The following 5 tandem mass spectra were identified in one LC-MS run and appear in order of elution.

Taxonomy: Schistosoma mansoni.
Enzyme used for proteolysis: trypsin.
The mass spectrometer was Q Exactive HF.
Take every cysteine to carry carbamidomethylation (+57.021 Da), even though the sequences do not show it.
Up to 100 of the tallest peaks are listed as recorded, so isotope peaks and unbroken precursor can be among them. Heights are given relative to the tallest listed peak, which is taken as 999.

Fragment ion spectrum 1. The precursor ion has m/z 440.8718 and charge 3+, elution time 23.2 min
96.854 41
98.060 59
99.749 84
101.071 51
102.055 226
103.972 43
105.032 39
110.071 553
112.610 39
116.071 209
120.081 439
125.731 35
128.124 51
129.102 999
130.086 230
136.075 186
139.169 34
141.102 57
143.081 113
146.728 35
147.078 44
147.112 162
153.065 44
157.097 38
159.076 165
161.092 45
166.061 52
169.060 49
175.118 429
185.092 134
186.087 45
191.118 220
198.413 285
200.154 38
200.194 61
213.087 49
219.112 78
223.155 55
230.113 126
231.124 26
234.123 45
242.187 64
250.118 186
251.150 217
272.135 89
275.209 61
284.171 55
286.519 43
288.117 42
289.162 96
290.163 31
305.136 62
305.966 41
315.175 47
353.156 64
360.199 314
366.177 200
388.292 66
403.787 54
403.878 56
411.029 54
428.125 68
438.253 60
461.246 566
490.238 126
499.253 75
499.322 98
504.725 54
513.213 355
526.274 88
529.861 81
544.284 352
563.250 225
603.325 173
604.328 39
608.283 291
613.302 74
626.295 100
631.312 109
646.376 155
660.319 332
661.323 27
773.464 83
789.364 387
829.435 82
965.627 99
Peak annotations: 175.118 [y1 +R]; 289.162 [y2 +N]; 360.199 [y3 +A]; 461.246 [y4 +T]; 231.124 [y4^2]; 608.283 [y5 +M[Oxidation]]; 251.150 [b2 +LH]; 366.177 [b3 +D]; 513.213 [b4 +M[Oxidation]]; 626.295 [b5 +L]; 272.135 [y2-NH3]; 544.284 [y5-CH4SO]; 631.312 [y6-CH4SO]; 223.155 [a2]; 110.071 [imm. H]; 290.163 [y2 iso1]
Plausible peptides: {"LHDM[Oxidation]LSM[Oxidation]TANR": 0.99}
Error: -2.0 ppm; Cleavages seen: 9 of 10; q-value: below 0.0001; Order taken from the database: L1-H2

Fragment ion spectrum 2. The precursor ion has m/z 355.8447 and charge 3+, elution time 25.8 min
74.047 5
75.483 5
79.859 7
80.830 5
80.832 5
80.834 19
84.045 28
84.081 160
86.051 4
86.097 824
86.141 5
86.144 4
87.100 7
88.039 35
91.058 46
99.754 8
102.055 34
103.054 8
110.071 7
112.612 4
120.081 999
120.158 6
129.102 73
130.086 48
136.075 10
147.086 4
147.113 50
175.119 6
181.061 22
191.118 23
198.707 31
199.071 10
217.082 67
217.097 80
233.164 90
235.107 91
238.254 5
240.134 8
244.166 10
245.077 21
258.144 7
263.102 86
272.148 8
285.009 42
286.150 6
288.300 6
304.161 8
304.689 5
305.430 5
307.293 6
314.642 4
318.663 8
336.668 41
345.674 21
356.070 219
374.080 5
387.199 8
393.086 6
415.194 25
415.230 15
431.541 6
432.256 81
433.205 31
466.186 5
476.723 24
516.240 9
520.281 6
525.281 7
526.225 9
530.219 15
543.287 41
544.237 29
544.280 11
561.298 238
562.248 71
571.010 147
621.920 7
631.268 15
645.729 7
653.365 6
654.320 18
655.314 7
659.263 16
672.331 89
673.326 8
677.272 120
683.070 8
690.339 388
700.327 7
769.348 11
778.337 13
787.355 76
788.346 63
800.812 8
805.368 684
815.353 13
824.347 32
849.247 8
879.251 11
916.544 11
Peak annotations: 147.113 [y1 +K]; 432.256 [y3 +RE]; 561.298 [y4 +E]; 690.339 [y5 +E]; 345.674 [y5^2]; 805.368 [y6 +D]; 476.723 [y7^2 +F]; 129.102 [y1-H2O]; 130.086 [y1-NH3]; 258.144 [y2-H2O]; 415.230 [y3-NH3]; 543.287 [y4-H2O]; 272.148 [y4-H2O^2]; 672.331 [y5-H2O]; 336.668 [y5-H2O^2]; 787.355 [y6-H2O]; 788.346 [y6-NH3]; 233.164 [a2]; 217.082 [int DE-CO]; 235.107 [int FD-CO]; 245.077 [int DE]; 263.102 [int FD]; 286.150 [int ER]; 415.194 [int EER]; 530.219 [int DEER]; 544.237 [int EERE]; 84.045 [imm. E-H2O]; 84.081 [imm. K-NH3]; 86.097 [imm. L/I]; 88.039 [imm. D]; 102.055 [imm. E]; 120.081 [imm. F]; 87.100 [imm. L/I iso1]
Plausible peptides: {"LFDEEREK": 0.99}
Error: -1.5 ppm; Cleavages seen: 6 of 7; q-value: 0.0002; Order taken from the database: R6-E7

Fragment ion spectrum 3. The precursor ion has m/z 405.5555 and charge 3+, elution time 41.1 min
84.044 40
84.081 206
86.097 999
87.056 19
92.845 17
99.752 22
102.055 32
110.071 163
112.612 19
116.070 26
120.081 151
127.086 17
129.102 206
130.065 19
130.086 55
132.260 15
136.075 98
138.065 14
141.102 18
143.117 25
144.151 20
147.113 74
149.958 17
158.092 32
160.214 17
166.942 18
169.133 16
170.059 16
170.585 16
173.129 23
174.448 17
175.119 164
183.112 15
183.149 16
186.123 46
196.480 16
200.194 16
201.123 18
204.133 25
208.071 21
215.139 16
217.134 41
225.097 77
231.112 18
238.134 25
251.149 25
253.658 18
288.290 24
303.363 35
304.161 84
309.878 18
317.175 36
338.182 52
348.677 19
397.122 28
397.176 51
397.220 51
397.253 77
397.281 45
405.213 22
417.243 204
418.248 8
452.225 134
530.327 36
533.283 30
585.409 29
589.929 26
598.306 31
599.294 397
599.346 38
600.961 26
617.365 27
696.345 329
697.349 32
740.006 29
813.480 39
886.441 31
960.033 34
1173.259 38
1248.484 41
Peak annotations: 175.119 [y1 +R]; 304.161 [y2 +E]; 417.243 [y3 +I]; 530.327 [y4 +L]; 617.365 [y5 +S]; 201.123 [b2 +LS]; 338.182 [b3 +H]; 598.306 [b5 +IM[Oxidation]]; 158.092 [y1-NH3]; 599.346 [y5-H2O]; 813.480 [y7-CH4SO]; 183.112 [b2-H2O]; 217.134 [b4-H2O^2]; 173.129 [a2]; 84.044 [imm. E-H2O]; 86.097 [imm. L/I]; 102.055 [imm. E]; 110.071 [imm. H]; 418.248 [y3 iso1]
Plausible peptides: {"LSHIM[Oxidation]SLIER": 0.99}
Error: -3.5 ppm; Cleavages seen: 7 of 9; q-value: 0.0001; Order taken from the database: L1-S2, I4-M5

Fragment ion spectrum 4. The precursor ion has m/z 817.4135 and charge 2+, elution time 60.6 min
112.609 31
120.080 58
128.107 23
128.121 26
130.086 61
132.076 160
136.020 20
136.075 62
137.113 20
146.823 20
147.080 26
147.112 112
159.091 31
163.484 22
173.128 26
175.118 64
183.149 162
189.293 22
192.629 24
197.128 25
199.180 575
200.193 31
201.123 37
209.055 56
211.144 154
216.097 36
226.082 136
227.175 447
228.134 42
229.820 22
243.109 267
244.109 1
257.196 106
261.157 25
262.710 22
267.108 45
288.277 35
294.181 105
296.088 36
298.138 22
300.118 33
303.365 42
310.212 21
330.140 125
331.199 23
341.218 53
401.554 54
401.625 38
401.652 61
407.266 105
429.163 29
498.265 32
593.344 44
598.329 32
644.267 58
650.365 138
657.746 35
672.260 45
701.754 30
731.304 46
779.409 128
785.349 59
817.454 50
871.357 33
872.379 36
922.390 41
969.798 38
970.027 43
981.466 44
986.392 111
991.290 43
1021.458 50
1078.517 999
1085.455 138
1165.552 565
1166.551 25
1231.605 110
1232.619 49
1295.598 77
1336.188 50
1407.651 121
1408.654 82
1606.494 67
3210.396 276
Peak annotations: 147.112 [y1 +K]; 294.181 [y2 +F]; 407.266 [y3 +L]; 593.344 [y4 +W]; 650.365 [y5 +G]; 779.409 [y6 +E]; 981.466 [y8 +SD]; 1078.517 [y9 +P]; 1165.552 [y10 +S]; 1407.651 [y12 +NQ]; 227.175 [b2 +II]; 341.218 [b3 +N]; 130.086 [y1-NH3]; 199.180 [a2]; 216.097 [int QS]; 228.134 [int IN]; 243.109 [int NQ]; 244.109 [int GW]; 300.118 [int PSD]; 330.140 [int NQS]; 429.163 [int PSDE]; 672.260 [int PSDEGW]; 120.080 [imm. F]; 159.091 [imm. W]; 1166.551 [y10 iso1]; 1408.654 [y12 iso1]
Plausible peptides: {"IINQSPSDEGWLFK": 0.99}
Error: -1.4 ppm; Cleavages seen: 11 of 13; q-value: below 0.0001; Order taken from the database: S7-D8

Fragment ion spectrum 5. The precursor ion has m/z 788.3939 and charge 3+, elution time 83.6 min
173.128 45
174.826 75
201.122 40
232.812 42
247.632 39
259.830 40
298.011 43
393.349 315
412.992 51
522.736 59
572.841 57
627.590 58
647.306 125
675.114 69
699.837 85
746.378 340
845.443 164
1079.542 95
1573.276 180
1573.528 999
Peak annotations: 647.306 [y5]; 746.378 [y6 +V]; 845.443 [y7 +V]; 1079.542 [y9 +SF]; 201.122 [b2 +SL]; 173.128 [a2]
Plausible peptides: {"SLPDNVLTSDLESFVVEQTNR": 0.90}
Error: -2.3 ppm; Cleavages seen: 5 of 20; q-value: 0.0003; Order taken from the database: S1-L2, P3-E12, S13-F14, E17-R21